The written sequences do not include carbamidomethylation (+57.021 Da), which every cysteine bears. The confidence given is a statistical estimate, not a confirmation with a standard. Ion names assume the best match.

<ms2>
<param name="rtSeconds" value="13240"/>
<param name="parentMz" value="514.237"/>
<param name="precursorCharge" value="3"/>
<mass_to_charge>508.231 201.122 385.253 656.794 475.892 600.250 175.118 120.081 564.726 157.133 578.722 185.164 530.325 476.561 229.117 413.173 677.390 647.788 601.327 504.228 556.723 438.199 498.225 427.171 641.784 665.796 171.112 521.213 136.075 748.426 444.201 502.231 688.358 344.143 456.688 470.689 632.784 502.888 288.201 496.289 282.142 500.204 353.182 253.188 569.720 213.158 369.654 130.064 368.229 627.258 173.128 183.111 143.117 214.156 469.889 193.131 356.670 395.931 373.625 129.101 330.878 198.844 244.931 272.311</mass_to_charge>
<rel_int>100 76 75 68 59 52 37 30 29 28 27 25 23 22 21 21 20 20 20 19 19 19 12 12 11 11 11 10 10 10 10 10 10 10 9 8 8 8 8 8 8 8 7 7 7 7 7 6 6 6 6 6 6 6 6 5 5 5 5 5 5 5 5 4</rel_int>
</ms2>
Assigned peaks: 175.12 -> y(1)+, 193.13 -> y(3)++, 201.12 -> a(2)+, 229.12 -> b(2)+, 288.20 -> y(2)+, 368.23 -> y(3)-NH3+, 385.25 -> y(3)+, 438.20 -> y(11)+++, 475.89 -> y(12)+++, 496.29 -> y(4)-H2O+, 508.23 -> p-H2O+++, 521.21 -> y(8)++, 600.25 -> y(10)++, 601.33 -> y(5)+, 647.79 -> y(11)-H2O++, 656.79 -> y(11)++, 688.36 -> y(6)+
Peptide: DLLSAWESSEPLR and a calcium ion in place of two protons (+37.947 Da), position not fixed by the fragments
Match confidence: high
Other possibilities: none in contention
Observed mass: 1539.689 Da

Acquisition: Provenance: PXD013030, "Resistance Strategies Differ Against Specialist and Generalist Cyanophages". Experimental condition: organism: Synechococcus; treatment: cyanophage infection. Digestion of the proteins employed trypsin. Instrument: Q Exactive; fragmentation: HCD.